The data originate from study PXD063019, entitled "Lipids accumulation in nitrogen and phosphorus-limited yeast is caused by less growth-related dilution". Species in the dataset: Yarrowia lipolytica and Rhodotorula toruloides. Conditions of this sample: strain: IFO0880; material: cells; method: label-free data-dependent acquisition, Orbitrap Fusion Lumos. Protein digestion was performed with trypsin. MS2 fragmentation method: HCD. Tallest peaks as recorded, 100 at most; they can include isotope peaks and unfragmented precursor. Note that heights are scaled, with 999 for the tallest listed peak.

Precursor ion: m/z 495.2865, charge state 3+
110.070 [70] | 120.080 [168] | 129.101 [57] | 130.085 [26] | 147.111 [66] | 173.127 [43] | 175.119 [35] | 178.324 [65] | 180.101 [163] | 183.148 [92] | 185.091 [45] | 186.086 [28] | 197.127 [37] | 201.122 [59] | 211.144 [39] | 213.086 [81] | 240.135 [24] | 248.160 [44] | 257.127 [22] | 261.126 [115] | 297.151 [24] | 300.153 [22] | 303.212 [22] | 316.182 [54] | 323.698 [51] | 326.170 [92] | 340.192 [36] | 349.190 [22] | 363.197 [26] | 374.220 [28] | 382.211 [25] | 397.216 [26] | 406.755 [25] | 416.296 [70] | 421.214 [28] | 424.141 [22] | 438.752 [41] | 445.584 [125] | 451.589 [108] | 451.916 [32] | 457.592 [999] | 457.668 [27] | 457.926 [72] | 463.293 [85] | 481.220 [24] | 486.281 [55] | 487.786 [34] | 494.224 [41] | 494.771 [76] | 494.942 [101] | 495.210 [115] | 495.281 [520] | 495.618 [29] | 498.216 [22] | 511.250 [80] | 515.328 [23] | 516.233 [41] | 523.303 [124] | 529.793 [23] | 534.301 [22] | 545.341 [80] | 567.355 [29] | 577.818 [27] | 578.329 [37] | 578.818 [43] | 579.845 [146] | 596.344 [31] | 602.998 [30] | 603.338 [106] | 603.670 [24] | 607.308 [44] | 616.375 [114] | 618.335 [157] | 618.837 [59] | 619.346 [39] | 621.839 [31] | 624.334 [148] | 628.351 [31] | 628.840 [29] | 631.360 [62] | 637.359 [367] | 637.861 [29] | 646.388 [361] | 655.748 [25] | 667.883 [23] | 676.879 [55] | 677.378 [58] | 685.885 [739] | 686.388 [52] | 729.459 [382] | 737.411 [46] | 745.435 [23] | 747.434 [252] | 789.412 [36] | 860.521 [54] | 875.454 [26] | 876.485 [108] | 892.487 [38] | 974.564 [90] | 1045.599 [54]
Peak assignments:
  457.59 y12+++
  685.89 y12++
  637.36 y11++
  646.39 y5
  747.43 y6
  624.33 b6
  579.85 y10++
  523.30 y9++
  326.17 b3
  183.15 a2
  974.56 y8
  213.09 int. PD
  511.25 int. PDLAN
  545.34 y4
  457.93 y12+++ iso1
  416.30 y3
  147.11 y1
  677.38 y12-NH3++
  129.10 y1-H2O
  676.88 y12-H2O++
  860.52 y7
  1045.60 y9
  686.39 y12++ iso1
  323.70 y5++
  737.41 b7
  185.09 int. PD-CO
  607.31 b6-NH3
  211.14 b2
  487.79 y8++
  596.34 a6
  628.35 y11-H2O++
  637.86 y11++ iso1
  628.84 y11-NH3++
  374.22 y6++
  186.09 int. AN
  130.09 y1-NH3
  300.15 int. DLA
  303.21 y2
Candidate peptides:
  LPDLANLTTEIRK	very strong, 99%
Elemental formula: C65H114N18O21
Cleavages seen: 12 of 12
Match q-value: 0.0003
Neutral mass: 1482.838 Da
Residues whose order the peaks leave open: none